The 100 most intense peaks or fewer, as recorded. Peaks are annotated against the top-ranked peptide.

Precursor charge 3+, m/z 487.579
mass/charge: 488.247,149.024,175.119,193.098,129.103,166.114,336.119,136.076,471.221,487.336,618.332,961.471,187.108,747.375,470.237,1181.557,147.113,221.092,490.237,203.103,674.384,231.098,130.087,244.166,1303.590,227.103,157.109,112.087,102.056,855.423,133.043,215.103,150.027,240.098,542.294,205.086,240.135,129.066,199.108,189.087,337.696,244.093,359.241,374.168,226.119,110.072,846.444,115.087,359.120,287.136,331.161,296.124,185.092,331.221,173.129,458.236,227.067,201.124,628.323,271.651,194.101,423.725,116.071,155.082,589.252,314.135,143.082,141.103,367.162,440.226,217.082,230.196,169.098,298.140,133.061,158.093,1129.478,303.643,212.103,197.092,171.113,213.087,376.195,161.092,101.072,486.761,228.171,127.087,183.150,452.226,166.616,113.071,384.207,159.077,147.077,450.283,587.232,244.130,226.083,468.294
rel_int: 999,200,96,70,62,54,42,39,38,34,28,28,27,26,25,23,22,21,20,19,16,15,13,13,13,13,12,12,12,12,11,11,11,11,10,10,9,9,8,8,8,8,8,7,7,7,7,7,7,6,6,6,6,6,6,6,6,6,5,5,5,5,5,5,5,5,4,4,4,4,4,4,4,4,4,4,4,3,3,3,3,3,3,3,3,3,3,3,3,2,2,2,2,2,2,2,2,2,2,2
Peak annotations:
129.103  y1-H2O
147.113  y1
203.103  a2
674.384  y7
231.098  b2
130.087  y1-NH3
102.056  imm(E)
337.696  y7 2+
314.135  b3-H2O
213.087  b2-H2O
Best hit: TETPEASAPGTSGKK
How sure: 70%
Observed mass: 1459.715 Da

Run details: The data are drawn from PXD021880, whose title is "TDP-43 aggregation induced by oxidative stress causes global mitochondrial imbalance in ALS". The sample analysed here came from Mus musculus. Digestion protease: trypsin. Instrument of acquisition: Q Exactive HF. Fragment peaks have been charge-reduced to 1+ wherever their charge could be determined.